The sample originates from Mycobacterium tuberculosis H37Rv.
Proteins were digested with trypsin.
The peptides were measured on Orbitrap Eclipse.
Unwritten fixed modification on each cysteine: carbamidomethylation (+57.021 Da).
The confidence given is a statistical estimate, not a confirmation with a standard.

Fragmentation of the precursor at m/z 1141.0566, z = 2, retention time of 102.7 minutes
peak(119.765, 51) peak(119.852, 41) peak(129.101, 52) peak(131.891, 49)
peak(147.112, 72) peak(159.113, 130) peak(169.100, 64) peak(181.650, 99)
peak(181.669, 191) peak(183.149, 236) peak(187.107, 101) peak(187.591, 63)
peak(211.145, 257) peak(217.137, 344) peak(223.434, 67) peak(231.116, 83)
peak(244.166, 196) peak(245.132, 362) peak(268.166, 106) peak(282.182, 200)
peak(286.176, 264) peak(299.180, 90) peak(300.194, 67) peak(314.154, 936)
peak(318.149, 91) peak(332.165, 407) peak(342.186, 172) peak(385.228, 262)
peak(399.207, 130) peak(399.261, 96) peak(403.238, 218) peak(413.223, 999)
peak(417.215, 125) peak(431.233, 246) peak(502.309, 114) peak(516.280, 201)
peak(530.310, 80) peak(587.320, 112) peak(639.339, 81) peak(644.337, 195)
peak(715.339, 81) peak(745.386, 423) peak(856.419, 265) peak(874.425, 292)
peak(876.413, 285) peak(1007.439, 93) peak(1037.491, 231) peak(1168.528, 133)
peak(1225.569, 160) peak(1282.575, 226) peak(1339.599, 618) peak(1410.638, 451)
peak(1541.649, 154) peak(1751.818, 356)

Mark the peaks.
y1 +K 147.112 | y2 +P 244.166 | y6 516.280 | y7 +A 587.320 | y8 +G 644.337 | y9 +T 745.386 | y10 +E 874.425 | y11 +Y 1037.491 | y12 +M 1168.528 | y14 +GG 1282.575 | y15 +G 1339.599 | y16 +A 1410.638 | y19 +PLM 1751.818 | y19 2+ 876.413 | b2 +ML 245.132 | b3 +S 332.165 | b4 +V 431.233 | y1-H2O 129.101 | y10-H2O 856.419 | b3-H2O 314.154 | b4-H2O 413.223 | a2 217.137 | a4 403.238 | internal SV-CO 159.113 | internal AP 169.100 | internal PL-CO 183.149 | internal SV 187.107 | internal PL 211.145 | internal SVV-H2O 268.166 | internal LSV-H2O 282.182 | internal SVV 286.176 | internal LSV 300.194 | internal PLM 342.186 | internal LSVV 399.261

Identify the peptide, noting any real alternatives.
1) MLSVVPLMAGGGMYETGAGGSAPK, 0.99

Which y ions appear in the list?
y1, y2, y6, y7, y8, y9, y10, y11, y12, y14, y15, y16 and y19.